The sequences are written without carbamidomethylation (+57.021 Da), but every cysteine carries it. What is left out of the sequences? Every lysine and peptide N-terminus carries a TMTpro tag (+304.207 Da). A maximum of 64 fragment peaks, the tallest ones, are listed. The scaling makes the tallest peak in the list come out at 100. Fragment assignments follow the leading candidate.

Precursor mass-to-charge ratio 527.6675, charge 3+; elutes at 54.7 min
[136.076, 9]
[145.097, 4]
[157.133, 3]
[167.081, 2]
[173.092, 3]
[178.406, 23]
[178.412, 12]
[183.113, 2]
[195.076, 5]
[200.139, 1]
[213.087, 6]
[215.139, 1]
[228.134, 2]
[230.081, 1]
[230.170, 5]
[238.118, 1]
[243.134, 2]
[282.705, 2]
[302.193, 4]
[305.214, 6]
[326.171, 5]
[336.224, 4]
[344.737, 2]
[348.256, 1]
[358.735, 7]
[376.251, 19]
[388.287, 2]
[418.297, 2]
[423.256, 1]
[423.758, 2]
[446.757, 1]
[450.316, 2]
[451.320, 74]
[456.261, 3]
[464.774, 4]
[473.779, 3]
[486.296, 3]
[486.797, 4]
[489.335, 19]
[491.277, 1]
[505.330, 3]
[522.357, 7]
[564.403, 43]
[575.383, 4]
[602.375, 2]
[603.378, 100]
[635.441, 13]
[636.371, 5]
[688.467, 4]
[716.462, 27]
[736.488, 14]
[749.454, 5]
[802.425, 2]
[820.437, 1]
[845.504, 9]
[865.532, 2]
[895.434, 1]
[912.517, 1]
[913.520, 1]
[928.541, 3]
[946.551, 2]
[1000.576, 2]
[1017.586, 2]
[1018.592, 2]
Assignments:
- 451.320: y1 +K
- 564.403: y2 +I
- 282.705: y2²⁺
- 635.441: y3 +A
- 736.488: y4 +T
- 865.532: y5 +E
- 376.251: b1 +A
- 489.335: b2 +L
- 603.378: b3 +N
- 716.462: b4 +I
- 845.504: b5 +E
- 946.551: b6 +T
- 1017.586: b7 +A
- 928.541: b6-H2O
- 348.256: a1
- 575.383: a3
- 688.467: a4
- 145.097: TA-CO internal
- 173.092: TA internal
- 200.139: LN-CO internal
- 215.139: IE-CO internal
- 228.134: LN internal
- 243.134: IE internal
- 305.214: intact tag
Proposed sequence: ALNIETAIK
Certainty: confident
Modifications: only the fixed ones; Formula: C59[13C]14H127N13[15N]4O20; Precursor error: +0.8 ppm; Intensity explained: 70%; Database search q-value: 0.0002; Observed mass: 1579.981 Da; Termini: one end was not made by the enzyme; Order taken from the database: none

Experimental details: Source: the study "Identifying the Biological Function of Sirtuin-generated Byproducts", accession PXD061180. The origin of the sample is Homo sapiens. Recorded for this sample: strain: HCT116; material: cell lysate; extract: soluble fraction after 48-58 °C heat gradient; multiplexed treatments: water control, O-acetyl-ADP-ribose, ADP-ribose, nicotinamide, NAD, AMP (1 mM each). The digest was prepared with trypsin. Measured on Orbitrap Fusion Lumos (HCD).